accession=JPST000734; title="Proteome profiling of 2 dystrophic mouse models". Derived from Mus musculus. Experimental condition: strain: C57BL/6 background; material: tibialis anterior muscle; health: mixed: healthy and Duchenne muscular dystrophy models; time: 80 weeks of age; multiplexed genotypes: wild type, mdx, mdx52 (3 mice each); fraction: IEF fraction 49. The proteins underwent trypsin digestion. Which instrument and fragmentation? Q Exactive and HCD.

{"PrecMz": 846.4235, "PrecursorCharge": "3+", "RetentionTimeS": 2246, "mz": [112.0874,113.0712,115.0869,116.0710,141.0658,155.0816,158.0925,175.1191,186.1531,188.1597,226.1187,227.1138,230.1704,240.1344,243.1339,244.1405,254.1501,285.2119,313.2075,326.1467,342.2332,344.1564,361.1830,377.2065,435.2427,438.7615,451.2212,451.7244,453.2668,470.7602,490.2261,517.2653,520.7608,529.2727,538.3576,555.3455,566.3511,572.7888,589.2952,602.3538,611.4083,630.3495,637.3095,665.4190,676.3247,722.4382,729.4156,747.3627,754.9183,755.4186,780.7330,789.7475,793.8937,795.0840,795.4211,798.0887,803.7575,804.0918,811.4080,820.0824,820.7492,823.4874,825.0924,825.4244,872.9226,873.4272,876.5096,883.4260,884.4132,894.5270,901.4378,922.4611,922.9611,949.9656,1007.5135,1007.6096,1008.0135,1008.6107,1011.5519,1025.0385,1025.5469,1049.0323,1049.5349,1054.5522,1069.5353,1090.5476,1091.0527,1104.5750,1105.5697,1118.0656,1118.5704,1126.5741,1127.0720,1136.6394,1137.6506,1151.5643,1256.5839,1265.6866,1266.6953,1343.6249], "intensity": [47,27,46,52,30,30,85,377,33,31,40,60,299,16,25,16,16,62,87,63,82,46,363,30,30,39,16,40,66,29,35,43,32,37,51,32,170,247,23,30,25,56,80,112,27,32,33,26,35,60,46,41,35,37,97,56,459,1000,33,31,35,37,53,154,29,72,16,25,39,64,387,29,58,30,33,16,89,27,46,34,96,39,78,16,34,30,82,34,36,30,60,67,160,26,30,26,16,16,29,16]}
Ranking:
1) (+229.16)-M(+15.99)M(+15.99)GLVGTALEESRPGASVEGER, probability 0.99
Modified residues: a TMT 6/10/11-plex tag on the N-terminus, oxidation on M1 and oxidation on M2; Monoisotopic mass: 2536.2464 Da; Error: +0.9 ppm; Share of listed intensity explained: 36%; Backbone bonds with an ion: 15 of 21; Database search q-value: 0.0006; From protein: Transforming, acidic coiled-coil containing protein 2 (Tacc2, E9Q8T1); Protein's organism: Mus musculus; Order not fixed by the main ion series: G3-L4, G6-T7, A8-E10, P14-G15, G20-E21
Ion assignments:
y1	175.1191
y3	361.1830
y4	490.2261
y5	589.2952
y6	676.3247
y7	747.3627
y9	901.4378
y9²⁺	451.2212
y10²⁺	529.2727
y11²⁺	572.7888
y12²⁺	637.3095
y15²⁺	793.8937
y17²⁺	872.9226
y18²⁺	922.4611
y20²⁺	1007.5135
b1	377.2065
y1-NH3	158.0925
y3-NH3	344.1564
y9-H2O	883.4260
y9-NH3	884.4132
y10-NH3²⁺	520.7608
y12-NH3	1256.5839
b3-CH4SO	517.2653
b4-CH4SO	630.3495
b5-CH4SO	729.4156
b16-NH3²⁺	922.9611
prec-CH4SO³⁺	825.0924
int. PGA	226.1187
R-NH3 immonium	112.0874
cleaved tag	230.1704